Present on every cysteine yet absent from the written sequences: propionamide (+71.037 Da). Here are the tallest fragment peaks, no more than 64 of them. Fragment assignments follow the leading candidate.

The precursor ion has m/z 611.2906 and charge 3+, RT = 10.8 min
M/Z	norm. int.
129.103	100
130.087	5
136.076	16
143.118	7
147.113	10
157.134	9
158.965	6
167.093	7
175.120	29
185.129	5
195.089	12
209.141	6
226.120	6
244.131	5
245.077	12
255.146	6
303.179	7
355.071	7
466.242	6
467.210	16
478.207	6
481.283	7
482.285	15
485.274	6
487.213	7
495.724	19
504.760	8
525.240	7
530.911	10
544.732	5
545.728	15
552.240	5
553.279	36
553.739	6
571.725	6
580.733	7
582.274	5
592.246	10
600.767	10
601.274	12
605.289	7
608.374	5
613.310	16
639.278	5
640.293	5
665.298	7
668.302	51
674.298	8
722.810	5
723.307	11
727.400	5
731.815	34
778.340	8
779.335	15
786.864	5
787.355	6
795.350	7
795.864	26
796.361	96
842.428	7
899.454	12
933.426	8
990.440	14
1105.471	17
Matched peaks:
175.12 → y1
303.18 → y2
466.24 → y3
553.28 → y4
668.30 → y5
796.36 → y6
933.43 → y7
467.21 → y7^2
990.44 → y8
495.72 → y8^2
1105.47 → y9
674.30 → y11^2
731.82 → y12^2
795.86 → y13^2
530.91 → y13^3
485.27 → b5
727.40 → b7
842.43 → b8
899.45 → b9
779.34 → y6-NH3
487.21 → y8-NH3^2
601.27 → y10-NH3^2
665.30 → y11-H2O^2
722.81 → y12-H2O^2
723.31 → y12-NH3^2
786.86 → y13-H2O^2
787.36 → y13-NH3^2
605.29 → precursor-H2O^3
167.09 → internal-GH-CO
195.09 → internal-GH
244.13 → internal-KD
245.08 → internal-DE
136.08 → imm Y
Call: AGIKDEIDGHQDSYQR
Confidence: confident
Close rivals: none close
Modifications: none; Elemental formula: C76H118N24O29; Precursor error: +0.2 ppm; Share of listed intensity explained: 62%; Bonds covered: 12 of 15; Protein: Spectrin beta chain, erythrocytic (SPTB, P11277); Residues: 1104-1119; Measured neutral mass: 1830.850 Da; Termini: one end was not made by the enzyme

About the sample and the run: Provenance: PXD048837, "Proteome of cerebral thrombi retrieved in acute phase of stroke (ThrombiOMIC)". The origin of the sample is Homo sapiens. Sample details: material: cerebral thrombus; clinical group: acute ischemic stroke with large vessel occlusion; treatment: mechanical thrombectomy; extract: gel portion 130-40 kDa, in-gel tryptic digest. Protease used: trypsin. The fragmentation method was HCD, and the measurements were made on Q Exactive.